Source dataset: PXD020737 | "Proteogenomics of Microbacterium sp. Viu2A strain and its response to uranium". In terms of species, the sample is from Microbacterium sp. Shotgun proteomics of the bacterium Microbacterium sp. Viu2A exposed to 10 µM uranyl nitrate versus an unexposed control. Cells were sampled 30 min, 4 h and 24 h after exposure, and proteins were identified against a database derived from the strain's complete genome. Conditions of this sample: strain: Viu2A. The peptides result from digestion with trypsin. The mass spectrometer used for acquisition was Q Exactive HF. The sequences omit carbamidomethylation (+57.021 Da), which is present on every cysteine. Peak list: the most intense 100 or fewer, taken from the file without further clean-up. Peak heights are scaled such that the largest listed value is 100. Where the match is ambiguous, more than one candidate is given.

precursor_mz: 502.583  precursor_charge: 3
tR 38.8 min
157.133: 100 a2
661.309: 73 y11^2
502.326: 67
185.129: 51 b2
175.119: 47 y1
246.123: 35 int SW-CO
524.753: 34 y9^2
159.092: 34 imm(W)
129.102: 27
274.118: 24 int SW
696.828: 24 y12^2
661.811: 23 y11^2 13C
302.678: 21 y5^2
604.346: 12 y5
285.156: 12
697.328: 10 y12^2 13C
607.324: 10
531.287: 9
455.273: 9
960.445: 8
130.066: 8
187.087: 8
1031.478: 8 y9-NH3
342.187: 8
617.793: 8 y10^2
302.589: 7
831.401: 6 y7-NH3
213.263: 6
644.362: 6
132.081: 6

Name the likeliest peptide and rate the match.
LASWAEEDTATRR
Confidence in the match: 99%
Other contenders: n/a

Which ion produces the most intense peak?
m/z 157.133 is due to a2, that is, the first 2 residues (LA), charge 1+, minus CO.

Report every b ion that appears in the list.
b2.

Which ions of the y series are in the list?
y1, y5, y9, y10, y11 and y12.